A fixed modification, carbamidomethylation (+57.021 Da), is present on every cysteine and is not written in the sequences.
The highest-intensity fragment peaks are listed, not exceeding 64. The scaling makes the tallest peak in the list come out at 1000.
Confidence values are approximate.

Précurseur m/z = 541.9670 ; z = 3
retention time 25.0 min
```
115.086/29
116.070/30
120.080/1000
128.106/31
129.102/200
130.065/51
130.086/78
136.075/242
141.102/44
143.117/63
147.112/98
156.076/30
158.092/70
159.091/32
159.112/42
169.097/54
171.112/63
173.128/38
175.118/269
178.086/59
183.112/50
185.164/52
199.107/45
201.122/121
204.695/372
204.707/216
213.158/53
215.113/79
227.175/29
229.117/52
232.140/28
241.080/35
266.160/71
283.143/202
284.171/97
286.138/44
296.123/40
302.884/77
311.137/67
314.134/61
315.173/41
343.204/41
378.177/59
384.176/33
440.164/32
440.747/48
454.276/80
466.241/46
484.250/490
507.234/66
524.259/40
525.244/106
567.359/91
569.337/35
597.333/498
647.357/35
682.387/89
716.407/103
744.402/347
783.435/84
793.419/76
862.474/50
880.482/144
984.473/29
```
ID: (+42.01)-ARVDLFPTDIGLHK, leaning
Peak labels:
- imm F, 120.080
- b5, 597.333
- b4, 484.250
- b6, 744.402
- y1-H2O, 129.102
- y8, 880.482
- int DL-CO, 201.122
- a6, 716.407
- y1, 147.112
- y2, 284.171
- y5, 567.359
- y6, 682.387
- y7, 783.435
- y4, 454.276
- y1-NH3, 130.086
- y2-H2O, 266.160
- int IG-CO, 143.117
- int IG, 171.112
- int PTD, 314.134
- int DL, 229.117
- y8-H2O, 862.474
- y8^2, 440.747
- b4-H2O, 466.241
- int PT, 199.107
- int DIG, 286.138
- int PTD-H2O, 296.123
- a5, 569.337

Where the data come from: Species: Mus musculus. Sample details: genotype: wild type; treatment: anti-MCCA antibody pull-down. The proteins had been digested by trypsin. The peptide ions were fragmented by HCD; the mass spectrometer was Q Exactive.